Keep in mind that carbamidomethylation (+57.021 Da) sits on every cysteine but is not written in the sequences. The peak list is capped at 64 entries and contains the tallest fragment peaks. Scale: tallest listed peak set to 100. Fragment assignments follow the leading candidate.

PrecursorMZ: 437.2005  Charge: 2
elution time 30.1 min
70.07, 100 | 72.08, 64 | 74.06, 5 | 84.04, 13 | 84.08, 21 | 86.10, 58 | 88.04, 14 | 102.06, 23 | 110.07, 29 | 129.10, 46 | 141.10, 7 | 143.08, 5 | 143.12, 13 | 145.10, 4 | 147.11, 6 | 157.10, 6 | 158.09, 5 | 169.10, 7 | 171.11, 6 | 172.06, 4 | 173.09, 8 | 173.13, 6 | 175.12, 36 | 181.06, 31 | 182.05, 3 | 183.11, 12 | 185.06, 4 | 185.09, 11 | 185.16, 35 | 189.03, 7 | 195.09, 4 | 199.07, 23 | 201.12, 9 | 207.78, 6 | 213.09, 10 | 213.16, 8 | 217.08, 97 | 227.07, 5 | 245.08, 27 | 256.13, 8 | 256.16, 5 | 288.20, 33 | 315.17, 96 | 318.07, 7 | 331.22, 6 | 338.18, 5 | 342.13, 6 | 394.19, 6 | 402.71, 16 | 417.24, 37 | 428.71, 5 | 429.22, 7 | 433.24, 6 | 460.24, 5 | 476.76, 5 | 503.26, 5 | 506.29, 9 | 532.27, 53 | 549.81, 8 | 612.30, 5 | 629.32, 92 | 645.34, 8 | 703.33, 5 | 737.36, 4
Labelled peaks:
175.12  y1
288.20  y2
417.24  y3
532.27  y4
629.32  y5
315.17  y5(2+)
245.08  b2
342.13  b3
158.09  y1-NH3
612.30  y5-NH3
227.07  b2-H2O
88.04  a1
217.08  a2
185.09  internal PD-CO
213.09  internal PD
70.07  immonium P
84.04  immonium E-H2O
86.10  immonium L/I
102.06  immonium E
Best hit: DEPDELR [fairly high, 95%]
Modifications: none | Calculated monoisotopic mass: 872.3876 Da | Precursor mass error: -1.3 ppm | Bonds covered: 5 of 6 | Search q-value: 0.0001 | Neutral mass: 872.386 Da | Stretches of unproven order: D1-E2

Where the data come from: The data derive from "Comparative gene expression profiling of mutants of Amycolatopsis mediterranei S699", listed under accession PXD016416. This one is from Amycolatopsis mediterranei S699. Proteins were digested with trypsin. The experiment used Q Exactive as its mass spectrometer.